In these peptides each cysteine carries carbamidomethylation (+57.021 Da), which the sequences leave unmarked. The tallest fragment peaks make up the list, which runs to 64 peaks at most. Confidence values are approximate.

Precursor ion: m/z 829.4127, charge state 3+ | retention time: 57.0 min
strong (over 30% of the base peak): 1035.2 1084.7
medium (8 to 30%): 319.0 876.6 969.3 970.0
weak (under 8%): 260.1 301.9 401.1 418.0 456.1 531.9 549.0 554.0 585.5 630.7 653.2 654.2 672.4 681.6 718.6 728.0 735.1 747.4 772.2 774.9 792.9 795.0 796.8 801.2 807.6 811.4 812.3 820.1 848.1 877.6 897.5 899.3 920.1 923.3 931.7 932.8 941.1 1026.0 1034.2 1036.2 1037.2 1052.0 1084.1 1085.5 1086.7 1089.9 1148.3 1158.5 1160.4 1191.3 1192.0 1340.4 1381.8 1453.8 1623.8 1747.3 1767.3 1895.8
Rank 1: NGFVMGEGAGILMLENLDHALER
Conf.: 99%
Other candidates: none close
Mods: none
Formula: C107H172N30O34S2
Monoisotopic mass: 2485.2094 Da
Matched intensity: 71%
Backbone bonds with an ion: 8 of 22
Protein match: 3-oxoacyl-[acyl-carrier-protein] synthase 2 (C8U37_10974, A0A2T5IKG9)
Residues: 225-247
Protein's organism: Trichococcus patagoniensis
Residues whose order the peaks leave open: N1-G2, G8-A9, G10-L12, M13-R23
Annotated peaks:
| m/z | ion |
|---|---|
| 1340.4 | y11 |
| 812.3 | y14(2+) |
| 876.6 | y16(2+) |
| 941.1 | y17(2+) |
| 969.3 | y18(2+) |
| 1084.7 | y20(2+) |
| 1158.5 | y21(2+) |
| 772.2 | y21(3+) |
| 319.0 | b3 |
| 418.0 | b4 |
| 549.0 | b5 |
| 735.1 | b7 |
| 1026.0 | y19-H2O(2+) |
| 301.9 | b3-NH3 |
| 1035.2 | b20(2+) or y19(2+) |

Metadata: Sample source (organism): Trichococcus patagoniensis. Sample conditions: strain: DSM 18806T; material: cells; treatment: growth at 30 °C; extract: French press lysate, in-gel tryptic digest; fraction: gel slice b. Peptides were produced with trypsin as the protease. For these measurements the instrument was LTQ Orbitrap and fragmentation was done by CID. Fragments were measured at unit resolution, so match them within 0.5 m/z.